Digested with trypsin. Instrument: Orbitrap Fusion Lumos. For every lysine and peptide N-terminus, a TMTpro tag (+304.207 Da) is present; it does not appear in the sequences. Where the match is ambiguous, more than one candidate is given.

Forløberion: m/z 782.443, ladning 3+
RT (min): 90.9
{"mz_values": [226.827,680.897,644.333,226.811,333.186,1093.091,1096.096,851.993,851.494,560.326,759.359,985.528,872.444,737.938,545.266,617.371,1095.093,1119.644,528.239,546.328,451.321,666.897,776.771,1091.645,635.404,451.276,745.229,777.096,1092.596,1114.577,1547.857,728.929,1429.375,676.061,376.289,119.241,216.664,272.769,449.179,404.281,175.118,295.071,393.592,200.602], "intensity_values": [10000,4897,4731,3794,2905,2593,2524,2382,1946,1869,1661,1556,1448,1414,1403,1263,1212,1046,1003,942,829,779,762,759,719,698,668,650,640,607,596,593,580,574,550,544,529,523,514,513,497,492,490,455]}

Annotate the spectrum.
- y1 +R, 175.118
- y3 +SA, 333.186
- y5 +PD, 545.266
- y6 +V, 644.333
- y7 +D, 759.359
- y8 +L, 872.444
- y9 +L, 985.528
- b5(2+), 451.276
- b7 +AF, 1119.644
- b7(2+), 560.326
- b9(2+) +IQ, 680.897
- b12(2+) +LLD, 851.494
- y5-NH3, 528.239
- b10-NH3(2+), 728.929
- a7, 1091.645
- precursor-NH3(3+), 776.771
- b12(2+) isotope, 851.993

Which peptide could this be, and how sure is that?
TRPLEAFIQLLDVPDSAR
Conf.: very strong, 99%

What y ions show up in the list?
y1, y3, y5, y6, y7, y8 and y9.

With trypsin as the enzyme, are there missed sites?
Missed cleavages: none.

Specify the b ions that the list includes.
b5, b7, b9 and b12.